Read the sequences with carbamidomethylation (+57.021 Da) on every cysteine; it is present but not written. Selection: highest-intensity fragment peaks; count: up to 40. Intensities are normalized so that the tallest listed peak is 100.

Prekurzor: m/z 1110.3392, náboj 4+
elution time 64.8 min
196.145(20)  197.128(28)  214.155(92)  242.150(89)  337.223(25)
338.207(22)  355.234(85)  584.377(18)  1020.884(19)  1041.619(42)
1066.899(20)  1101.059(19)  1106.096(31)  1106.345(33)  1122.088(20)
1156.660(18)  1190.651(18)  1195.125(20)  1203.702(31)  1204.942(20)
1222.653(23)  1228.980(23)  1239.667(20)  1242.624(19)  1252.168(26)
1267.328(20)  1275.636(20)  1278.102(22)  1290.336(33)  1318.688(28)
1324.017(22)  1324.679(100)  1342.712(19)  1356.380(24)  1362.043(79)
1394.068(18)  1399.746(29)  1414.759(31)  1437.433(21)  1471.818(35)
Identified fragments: y5 at 584.377, y9 at 1041.619, y10 +D at 1156.660, y12 +AD at 1342.712, y20++ at 1195.125, y25++ at 1414.759, y28+++ +PCI at 1066.899, y34+++ at 1290.336, y35+++ +T at 1324.017, b2 +QL at 242.150, b3 +L at 355.234, b11 at 1239.667, b3-H2O at 337.223, b3-NH3 at 338.207, b11-NH3 at 1222.653, a2 at 214.155
Leading candidate: QLLLTADDRVNPCIGGVILFHETLYQKADDGRPFPQVIK picked at isotope +1 - 85%
Modified residues: only the fixed ones
Calculated monoisotopic mass: 4436.3315 Da
Backbone bonds with an ion: 11 of 38
Protein: Fructose-bisphosphate aldolase A (ALDOA, P04075)
Protein positions: 61-99
Species: Homo sapiens

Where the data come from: The sample was obtained from Homo sapiens. Recorded for this sample: clinical group: histologically normal; time: fetal; material: ovary; extract: basic reversed-phase peptide fractionation; method: basic reversed-phase fractionation, LTQ Orbitrap Elite; fraction: 02. Peptides were produced with trypsin as the protease. Ion dissociation was performed by HCD.